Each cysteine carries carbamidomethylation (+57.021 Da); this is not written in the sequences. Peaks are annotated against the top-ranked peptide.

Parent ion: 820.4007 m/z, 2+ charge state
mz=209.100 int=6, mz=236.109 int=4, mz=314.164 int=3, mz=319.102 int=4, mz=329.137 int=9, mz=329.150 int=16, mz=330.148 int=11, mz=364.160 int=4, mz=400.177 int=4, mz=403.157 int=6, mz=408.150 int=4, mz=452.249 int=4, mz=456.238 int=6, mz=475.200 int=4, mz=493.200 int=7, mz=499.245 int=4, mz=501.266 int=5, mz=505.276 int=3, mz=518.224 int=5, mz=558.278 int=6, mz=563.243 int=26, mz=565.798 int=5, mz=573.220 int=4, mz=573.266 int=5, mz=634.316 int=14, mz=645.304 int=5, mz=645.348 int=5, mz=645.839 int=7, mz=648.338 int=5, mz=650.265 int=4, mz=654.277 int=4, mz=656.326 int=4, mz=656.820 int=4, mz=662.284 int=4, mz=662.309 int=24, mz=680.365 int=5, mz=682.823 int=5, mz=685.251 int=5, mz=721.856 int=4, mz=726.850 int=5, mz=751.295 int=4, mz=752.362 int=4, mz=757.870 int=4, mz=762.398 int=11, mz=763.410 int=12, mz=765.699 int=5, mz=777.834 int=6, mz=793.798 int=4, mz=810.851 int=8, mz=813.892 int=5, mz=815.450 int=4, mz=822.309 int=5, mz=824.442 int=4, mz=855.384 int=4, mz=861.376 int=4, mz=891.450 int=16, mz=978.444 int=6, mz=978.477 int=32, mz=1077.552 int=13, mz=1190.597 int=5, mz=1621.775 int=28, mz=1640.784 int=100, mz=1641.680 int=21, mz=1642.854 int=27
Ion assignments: b4 at 329.150 | b6 at 563.243 | y11-H2O²⁺ at 565.798 | a7 at 634.316 | y12²⁺ at 656.326 | b7 at 662.309 | y7 at 762.398 | y8 at 891.450 | y9 at 978.477 | y10 at 1077.552
Candidates, best first:
1) AGAEYAVSENTSATLR (75%)

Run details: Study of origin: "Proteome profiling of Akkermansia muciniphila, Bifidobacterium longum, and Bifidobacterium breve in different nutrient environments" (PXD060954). Organism(s): Akkermansia muciniphila ATCC BAA-835. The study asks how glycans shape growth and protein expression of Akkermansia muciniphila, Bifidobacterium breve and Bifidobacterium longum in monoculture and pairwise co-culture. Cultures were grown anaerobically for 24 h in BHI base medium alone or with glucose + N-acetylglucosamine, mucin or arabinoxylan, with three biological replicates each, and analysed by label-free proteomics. Protein cleavage by trypsin. MS used: timsTOF Pro.